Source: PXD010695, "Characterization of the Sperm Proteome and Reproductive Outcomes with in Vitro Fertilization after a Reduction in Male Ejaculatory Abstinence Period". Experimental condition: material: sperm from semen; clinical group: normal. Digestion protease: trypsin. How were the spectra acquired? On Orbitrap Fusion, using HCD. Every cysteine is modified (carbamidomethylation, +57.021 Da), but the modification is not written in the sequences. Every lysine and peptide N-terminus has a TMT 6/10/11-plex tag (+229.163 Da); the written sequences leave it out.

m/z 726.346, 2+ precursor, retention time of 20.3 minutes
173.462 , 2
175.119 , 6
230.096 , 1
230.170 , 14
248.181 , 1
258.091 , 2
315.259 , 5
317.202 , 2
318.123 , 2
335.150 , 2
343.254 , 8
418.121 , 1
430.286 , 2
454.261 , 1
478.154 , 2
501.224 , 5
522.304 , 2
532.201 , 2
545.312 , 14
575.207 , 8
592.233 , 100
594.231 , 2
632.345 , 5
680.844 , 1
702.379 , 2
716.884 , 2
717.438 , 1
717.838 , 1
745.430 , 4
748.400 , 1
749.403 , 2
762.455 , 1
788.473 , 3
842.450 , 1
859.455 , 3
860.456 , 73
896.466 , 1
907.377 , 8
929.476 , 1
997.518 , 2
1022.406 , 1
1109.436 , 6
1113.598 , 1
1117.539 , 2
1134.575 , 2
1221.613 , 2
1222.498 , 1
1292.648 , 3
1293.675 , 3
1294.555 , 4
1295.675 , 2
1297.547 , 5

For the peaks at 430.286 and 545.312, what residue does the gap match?
Delta = 115.026; match: aspartate (D) (residue mass 115.027).

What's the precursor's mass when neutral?
The neutral mass is 1450.677 Da, from (m/z − 1.00728) × 2.

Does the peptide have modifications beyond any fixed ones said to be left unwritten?
No modification to report.

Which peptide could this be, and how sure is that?
1. ISDSLDPCCR	99%

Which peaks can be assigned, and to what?
175.12 = y1; 230.10 = int PC-CO; 230.17 = whole tag; 258.09 = int PC; 315.26 = a1; 318.12 = y2-NH3; 335.15 = y2; 343.25 = b1; 418.12 = int PCC; 430.29 = b2; 478.15 = y3-NH3; 545.31 = b3; 575.21 = y4-NH3; 592.23 = y4; 632.35 = b4; 717.44 = a5; 717.84 = p-NH3++; 745.43 = b5; 842.45 = b6-H2O; 860.46 = b6; 907.38 = y7; 1022.41 = y8; 1109.44 = y9; 1117.54 = b8